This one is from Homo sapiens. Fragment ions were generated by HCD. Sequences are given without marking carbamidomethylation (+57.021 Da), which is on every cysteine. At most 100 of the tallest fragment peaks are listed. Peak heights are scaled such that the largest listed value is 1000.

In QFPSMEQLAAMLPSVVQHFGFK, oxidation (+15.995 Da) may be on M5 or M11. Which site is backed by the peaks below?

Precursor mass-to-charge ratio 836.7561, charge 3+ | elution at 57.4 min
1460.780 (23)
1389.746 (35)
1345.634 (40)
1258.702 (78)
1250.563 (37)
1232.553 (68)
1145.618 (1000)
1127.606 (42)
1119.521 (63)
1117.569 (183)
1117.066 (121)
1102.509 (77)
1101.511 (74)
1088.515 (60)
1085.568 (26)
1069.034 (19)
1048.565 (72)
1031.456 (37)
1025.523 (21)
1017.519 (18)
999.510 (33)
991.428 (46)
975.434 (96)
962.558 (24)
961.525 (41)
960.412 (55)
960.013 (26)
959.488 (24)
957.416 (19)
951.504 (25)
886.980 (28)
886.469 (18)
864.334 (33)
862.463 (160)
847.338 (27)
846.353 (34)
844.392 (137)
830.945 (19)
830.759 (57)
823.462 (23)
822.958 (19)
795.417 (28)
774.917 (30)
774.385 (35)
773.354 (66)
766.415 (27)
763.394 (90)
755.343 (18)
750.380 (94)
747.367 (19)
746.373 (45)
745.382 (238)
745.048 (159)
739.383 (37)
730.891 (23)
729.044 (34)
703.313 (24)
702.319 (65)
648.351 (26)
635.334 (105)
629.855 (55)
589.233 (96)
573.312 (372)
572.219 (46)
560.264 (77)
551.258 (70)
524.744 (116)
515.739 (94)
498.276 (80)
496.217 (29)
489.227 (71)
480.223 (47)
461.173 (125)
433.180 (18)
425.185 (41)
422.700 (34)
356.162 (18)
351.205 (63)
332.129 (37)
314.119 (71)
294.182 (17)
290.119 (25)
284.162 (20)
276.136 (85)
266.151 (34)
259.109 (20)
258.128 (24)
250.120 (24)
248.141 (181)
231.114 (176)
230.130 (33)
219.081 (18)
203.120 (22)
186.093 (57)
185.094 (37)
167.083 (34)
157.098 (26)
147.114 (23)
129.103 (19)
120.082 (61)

y16 2+ at 886.980, b10 at 1119.521 and y12 at 1389.746 can be matched with the modification on M5, but not with it on M11. Site: M5. Peptide: QFPSM(ox)EQLAAMLPSVVQHFGFK.

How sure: near certain
Annotated peaks: 120.082 is immonium F | 129.103 is y1-H2O | 147.114 is y1 | 157.098 is int(PS-CO) | 167.083 is int(PS-H2O) | 185.094 is int(PS) | 248.141 is a2 | 258.128 is b2-H2O | 259.109 is b2-NH3 | 266.151 is int(PSV-H2O) | 276.136 is b2 | 284.162 is int(PSV) | 294.182 is y2 | 314.119 is int(PSM(ox)-H2O) | 332.129 is int(PSM(ox)) | 351.205 is y3 | 356.162 is b3-NH3 | 461.173 is int(PSM(ox)E) | 489.227 is int(HFGF) | 498.276 is y4 | 573.312 is y10 2+ | 589.233 is int(PSM(ox)EQ) | 629.855 is y11 2+ | 635.334 is y5 | 648.351 is int(PSVVQH) | 702.319 is int(PSM(ox)EQL) | 730.891 is y13 2+ | 745.048 is y20 3+ | 745.382 is y20 3+ M+1 | 746.373 is y6-NH3 | 763.394 is y6 | 766.415 is y14 2+ | 822.958 is y15 2+ | 823.462 is y15 2+ M+1 | 830.759 is precursor-H2O 3+ | 846.353 is b7-H2O | 847.338 is b7-NH3 | 862.463 is y7 | 886.980 is y16 2+ | 951.504 is y17 2+ | 960.412 is b8-NH3 | 961.525 is y8 | 1031.456 is b9-NH3 | 1048.565 is y9 | 1101.511 is b10-H2O | 1102.509 is b10-H2O M+1 | 1117.066 is y20 2+ | 1117.569 is y20 2+ M+1 | 1119.521 is b10 | 1127.606 is y10-H2O | 1145.618 is y10 | 1232.553 is b11-H2O | 1250.563 is b11 | 1258.702 is y11 | 1345.634 is b12-H2O | 1389.746 is y12 | 1460.780 is y13